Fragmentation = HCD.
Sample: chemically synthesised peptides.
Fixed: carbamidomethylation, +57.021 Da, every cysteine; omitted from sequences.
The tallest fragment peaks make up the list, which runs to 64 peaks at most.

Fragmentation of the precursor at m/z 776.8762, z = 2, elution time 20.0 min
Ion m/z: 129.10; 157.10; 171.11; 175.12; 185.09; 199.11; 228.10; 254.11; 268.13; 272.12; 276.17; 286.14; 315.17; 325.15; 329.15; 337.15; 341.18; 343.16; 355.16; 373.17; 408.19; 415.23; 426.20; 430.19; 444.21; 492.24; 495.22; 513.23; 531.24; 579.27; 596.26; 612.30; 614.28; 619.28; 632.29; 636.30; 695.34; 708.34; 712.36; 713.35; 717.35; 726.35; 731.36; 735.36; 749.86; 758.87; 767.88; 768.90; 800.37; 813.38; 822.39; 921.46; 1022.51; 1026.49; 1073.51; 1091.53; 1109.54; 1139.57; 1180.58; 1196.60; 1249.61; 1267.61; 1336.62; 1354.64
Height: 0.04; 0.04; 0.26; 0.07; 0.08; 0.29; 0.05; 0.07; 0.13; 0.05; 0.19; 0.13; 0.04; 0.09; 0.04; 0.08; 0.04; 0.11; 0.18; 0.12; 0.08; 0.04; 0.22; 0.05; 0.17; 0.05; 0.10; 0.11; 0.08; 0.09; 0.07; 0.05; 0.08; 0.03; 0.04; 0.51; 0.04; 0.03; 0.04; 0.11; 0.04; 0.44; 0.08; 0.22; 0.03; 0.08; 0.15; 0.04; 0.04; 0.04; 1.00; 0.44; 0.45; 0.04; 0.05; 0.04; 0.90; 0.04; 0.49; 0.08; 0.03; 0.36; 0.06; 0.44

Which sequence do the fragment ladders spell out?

Precursor record: m/z 776.8762 | charge 2+ | neutral mass 1551.738 Da.

Stepping through the y ions from the C-terminus, beginning from water plus a proton (19.018):
y1 175.12: +156.10 = R
y2 276.17: +101.05 = T
y4 492.24: +216.07 = a gap consistent with D + T, or E + S
y5 579.27: +87.03 = S
y6 636.30: +57.03 = G
y7 735.36: +99.06 = V
y8 822.39: +87.03 = S
y9 921.46: +99.07 = V
y10 1022.51: +101.05 = T
y11 1109.54: +87.03 = S
y12 1180.58: +71.04 = A
y13 1267.61: +87.03 = S
y14 1354.64: +87.03 = S
What is left from the last y ion to MH+: 198.11 = a gap consistent with P + T

b series | from N-terminus | start H+ (1.007):
b2 199.11: +198.10 = a gap consistent with P + T
b3 286.14: +87.03 = S
b4 373.17: +87.03 = S
b5 444.21: +71.04 = A
b6 531.24: +87.03 = S
b7 632.29: +101.05 = T
b8 731.36: +99.07 = V

Together the steps give (198.10 Da)SSASTVSVGS(216.07 Da)TR, with each open stretch written as its mass.

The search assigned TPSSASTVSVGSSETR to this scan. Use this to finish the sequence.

198.10 = TP (calculated 198.100)
216.07 = SE (calculated 216.075)
Its calculated mass is 1551.738 Da, and the precursor gives 1551.738.

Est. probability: 99%
Fragment ions: 822.39 is y8, 1109.54 is y11, 636.30 is y6, 1180.58 is y12, 1022.51 is y10, 726.35 is y15^2, 1354.64 is y14, 921.46 is y9, 1267.61 is y13, 199.11 is b2, 171.11 is a2, 735.36 is y7, 426.20 is b5-18, 276.17 is y2, 355.16 is b4-18, 444.21 is b5, 767.88 is precursor-18^2, 286.14 is b3, 268.13 is b3-18, 373.17 is b4, 343.16 is int. PSSA, 513.23 is b6-18, 713.35 is b8-18, 579.27 is y5, 185.09 is int. PS, 614.28 is b7-18, 531.24 is b6, 731.36 is b8, 254.11 is int. PSS-18, 175.12 is y1, 1336.62 is y14-18, 272.12 is int. PSS, 430.19 is int. PSSAS, 492.24 is y4, 129.10 is int. VG-28, 717.35 is y7-18, 800.37 is b9-18, 1091.53 is y11-18, 157.10 is int. VG, 632.29 is b7, 1249.61 is y13-18